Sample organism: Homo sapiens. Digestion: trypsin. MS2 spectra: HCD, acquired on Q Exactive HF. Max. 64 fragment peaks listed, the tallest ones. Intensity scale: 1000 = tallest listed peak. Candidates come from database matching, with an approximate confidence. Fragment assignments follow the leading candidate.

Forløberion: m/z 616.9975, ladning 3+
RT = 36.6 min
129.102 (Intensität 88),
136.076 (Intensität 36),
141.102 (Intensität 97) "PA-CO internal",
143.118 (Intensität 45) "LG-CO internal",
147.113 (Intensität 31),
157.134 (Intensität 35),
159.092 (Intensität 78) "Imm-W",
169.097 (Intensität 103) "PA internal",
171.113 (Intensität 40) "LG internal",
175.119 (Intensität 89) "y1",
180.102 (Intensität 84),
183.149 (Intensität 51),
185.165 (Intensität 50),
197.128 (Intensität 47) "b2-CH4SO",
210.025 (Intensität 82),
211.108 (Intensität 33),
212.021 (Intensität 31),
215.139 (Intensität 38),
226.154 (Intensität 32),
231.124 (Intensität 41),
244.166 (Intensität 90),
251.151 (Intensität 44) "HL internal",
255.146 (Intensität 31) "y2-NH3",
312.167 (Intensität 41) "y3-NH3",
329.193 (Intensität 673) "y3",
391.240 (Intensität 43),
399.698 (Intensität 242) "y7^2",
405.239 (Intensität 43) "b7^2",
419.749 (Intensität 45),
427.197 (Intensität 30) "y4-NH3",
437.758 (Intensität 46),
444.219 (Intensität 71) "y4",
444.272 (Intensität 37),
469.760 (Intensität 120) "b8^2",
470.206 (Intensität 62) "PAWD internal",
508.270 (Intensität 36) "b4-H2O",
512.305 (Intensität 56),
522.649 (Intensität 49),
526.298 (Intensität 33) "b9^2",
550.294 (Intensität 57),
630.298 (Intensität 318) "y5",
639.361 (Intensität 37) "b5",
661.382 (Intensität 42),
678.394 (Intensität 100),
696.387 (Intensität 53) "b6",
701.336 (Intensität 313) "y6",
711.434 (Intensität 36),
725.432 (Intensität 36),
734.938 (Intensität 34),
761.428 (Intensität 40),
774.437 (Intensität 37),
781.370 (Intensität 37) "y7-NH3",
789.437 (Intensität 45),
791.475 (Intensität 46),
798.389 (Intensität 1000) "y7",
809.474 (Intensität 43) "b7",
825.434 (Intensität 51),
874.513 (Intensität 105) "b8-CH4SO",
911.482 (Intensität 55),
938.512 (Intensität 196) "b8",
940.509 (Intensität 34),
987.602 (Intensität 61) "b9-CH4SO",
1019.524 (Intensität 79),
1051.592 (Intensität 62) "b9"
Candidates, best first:
  LM[Oxidation]KHLGLEIPAWDGPR - confident
Elemental formula: C84H133N23O22S
Matched intensity: 71%
Cleavages seen: 10 of 15
Species: Homo sapiens
Measured neutral mass: 1847.971 Da
Order not shown by the fragments: L1-L5, G14-P15